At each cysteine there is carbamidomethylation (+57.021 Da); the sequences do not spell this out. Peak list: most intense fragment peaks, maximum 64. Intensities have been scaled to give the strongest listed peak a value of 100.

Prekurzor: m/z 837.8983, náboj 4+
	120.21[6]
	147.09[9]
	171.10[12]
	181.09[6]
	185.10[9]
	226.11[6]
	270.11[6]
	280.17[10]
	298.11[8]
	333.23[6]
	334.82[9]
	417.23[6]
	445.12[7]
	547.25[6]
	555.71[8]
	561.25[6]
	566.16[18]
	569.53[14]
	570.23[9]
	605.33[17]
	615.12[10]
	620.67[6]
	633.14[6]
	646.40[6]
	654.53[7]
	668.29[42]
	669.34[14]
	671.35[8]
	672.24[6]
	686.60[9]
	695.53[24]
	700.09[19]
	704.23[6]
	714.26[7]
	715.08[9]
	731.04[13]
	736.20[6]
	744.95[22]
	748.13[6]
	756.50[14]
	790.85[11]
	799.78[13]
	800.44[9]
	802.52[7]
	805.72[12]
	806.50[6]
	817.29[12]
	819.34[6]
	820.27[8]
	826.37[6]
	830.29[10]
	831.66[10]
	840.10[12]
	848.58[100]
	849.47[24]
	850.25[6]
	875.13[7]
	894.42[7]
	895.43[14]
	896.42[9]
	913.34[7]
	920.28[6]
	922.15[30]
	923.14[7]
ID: VANEESEHNQAPTVFPSLGTSEEGGLPHTSAR (very high)
Chemical formula: C141H218N42O53 | Calculated monoisotopic mass: 3347.5654 Da | Precursor error: -0.4 ppm | Share of listed intensity explained: 46% | Cleavages seen: 12 of 31 | Protein: Short transient receptor potential channel 4-associated protein (Trpc4ap, Q9JLV2) | Precursor neutral mass: 3347.564 Da | Residues whose order the peaks leave open: V1-A2, N3-A11, P12-T13, T20-E23, G24-L26, P27-T29, S30-R32
Interpreted peaks: 120.21 (imm(F)), 171.10 (b2), 333.23 (y3), 334.82 (y6^2+), 417.23 (y4-17), 566.16 (y17^3+), 605.33 (b11^2+), 615.12 (y18^3+), 668.29 (y6), 669.34 (y6 isotope), 671.35 (y13^2+), 700.09 (y14^2+), 704.23 (b13^2+), 756.50 (y15^2+), 799.78 (y16^2+), 848.58 (y17^2+), 895.43 (y9), 922.15 (y18^2+)

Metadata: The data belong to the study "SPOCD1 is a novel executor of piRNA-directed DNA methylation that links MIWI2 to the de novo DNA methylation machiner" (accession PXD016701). The sample was prepared from Mus musculus. Recorded for this sample: material: foetal testis; time: embryonic day 16.5; genotype: Spocd1 HA-tagged (Spocd1HA/+); treatment: benzonase; extract: anti-HA immunoprecipitation. Digestion enzyme: trypsin. For these measurements the instrument was Orbitrap Fusion Lumos and fragmentation was done by HCD. Expect fragment mass errors of up to 0.5 m/z.